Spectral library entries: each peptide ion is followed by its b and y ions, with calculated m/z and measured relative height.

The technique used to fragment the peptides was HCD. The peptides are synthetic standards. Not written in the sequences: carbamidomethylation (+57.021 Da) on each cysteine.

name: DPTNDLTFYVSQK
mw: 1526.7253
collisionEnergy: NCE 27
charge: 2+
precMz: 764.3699
mz: [147.11, 213.09, 275.17, 314.13, 362.20, 428.18, 461.27, 543.20, 607.81, 624.34, 656.29, 658.33, 706.86, 757.34, 771.40, 872.45, 904.40, 985.54, 1067.47, 1100.56, 1166.54, 1214.61, 1253.57, 1315.65, 1381.63]
intensity: [14, 26, 10, 37, 90, 24, 38, 36, 1, 49, 32, 6, 39, 16, 62, 100, 13, 50, 12, 50, 10, 56, 1, 30, 1]
assignment: ["y1", "b2", "y2", "b3", "y3", "b4", "y4", "b5", "y10++", "y5", "b6", "y11++", "y12++", "b7", "y6", "y7", "b8", "y8", "b9", "y9", "b10", "y10", "b11", "y11", "b12"]

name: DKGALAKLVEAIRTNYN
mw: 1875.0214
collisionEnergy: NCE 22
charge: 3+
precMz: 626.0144
mz: [133.06, 244.13, 296.12, 372.19, 399.25, 448.78, 485.27, 511.21, 513.30, 540.28, 548.82, 556.31, 605.36, 667.32, 683.41, 684.40, 696.39, 733.94, 752.93, 780.40, 788.45, 790.96, 816.96, 851.44, 872.49, 980.48]
intensity: [40, 35, 10, 6, 13, 36, 6, 3, 21, 5, 27, 12, 14, 10, 14, 11, 12, 6, 11, 14, 8, 25, 100, 15, 54, 22]
assignment: ["y1", "b2", "y2", "b4", "b8++", "b9++", "b5", "y4", "b10++", "y9++", "b11++", "b6", "b12++", "y5", "b13++", "b7", "y12++", "b14++", "y13++", "y6", "y14++", "b15++", "y15++", "y7", "b16++", "y8"]

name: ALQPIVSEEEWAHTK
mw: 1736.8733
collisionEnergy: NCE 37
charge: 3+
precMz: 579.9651
mz: [147.11, 185.13, 193.11, 248.16, 313.19, 321.67, 385.22, 450.71, 456.26, 515.24, 523.32, 558.75, 608.29, 642.34, 664.83, 713.35, 771.38, 900.42, 1029.46, 1116.50, 1215.56, 1328.65]
intensity: [15, 100, 2, 44, 23, 5, 93, 3, 71, 3, 3, 13, 18, 62, 4, 11, 33, 40, 24, 98, 70, 14]
assignment: ["y1", "b2", "y3++", "y2", "b3", "y5++", "y3", "y7++", "y4", "y8++", "b5", "y9++", "y10++", "y5", "y11++", "y12++", "y6", "y7", "y8", "y9", "y10", "y11"]

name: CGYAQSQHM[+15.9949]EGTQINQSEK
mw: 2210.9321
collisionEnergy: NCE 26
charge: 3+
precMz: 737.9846
mz: [147.11, 218.06, 363.19, 381.12, 452.16, 540.21, 580.22, 604.73, 605.29, 633.24, 640.79, 709.32, 718.37, 747.79, 773.35, 804.33, 816.87, 846.43, 861.35, 880.90, 916.42, 947.48, 997.95, 1004.50, 1026.46, 1133.54]
intensity: [3, 30, 7, 56, 11, 2, 8, 4, 17, 3, 2, 13, 12, 9, 2, 8, 41, 9, 2, 33, 100, 4, 38, 12, 18, 3]
assignment: ["y1", "b2", "y3", "b3", "b4", "b9++", "b5", "b10++", "y5", "b11++", "y11++", "y12++", "y6", "b13++", "y13++", "b14++", "y14++", "y7", "b15++", "y15++", "y16++", "y8", "y17++", "y9", "y18++", "y10"]

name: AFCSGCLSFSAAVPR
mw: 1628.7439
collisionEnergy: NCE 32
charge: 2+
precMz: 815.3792
mz: [175.12, 219.11, 272.17, 371.24, 379.14, 442.28, 513.31, 600.35, 747.41, 834.45, 947.53, 1107.56, 1164.58, 1251.61, 1411.65]
intensity: [28, 26, 93, 31, 18, 13, 18, 38, 40, 100, 61, 40, 62, 79, 23]
assignment: ["y1", "b2", "y2", "y3", "b3", "y4", "y5", "y6", "y7", "y8", "y9", "y10", "y11", "y12", "y13"]

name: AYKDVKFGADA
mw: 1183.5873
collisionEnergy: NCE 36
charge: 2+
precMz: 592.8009
mz: [205.08, 235.11, 333.14, 363.20, 475.75, 478.23, 480.21, 548.28, 557.28, 577.30, 608.30, 705.39, 707.37, 822.40, 909.48, 950.49]
intensity: [43, 15, 3, 5, 37, 38, 34, 6, 11, 17, 82, 5, 58, 100, 6, 58]
assignment: ["y2", "b2", "y4", "b3", "y9++", "b4", "y5", "b10++", "y10++", "b5", "y6", "b6", "y7", "y8", "b8", "y9"]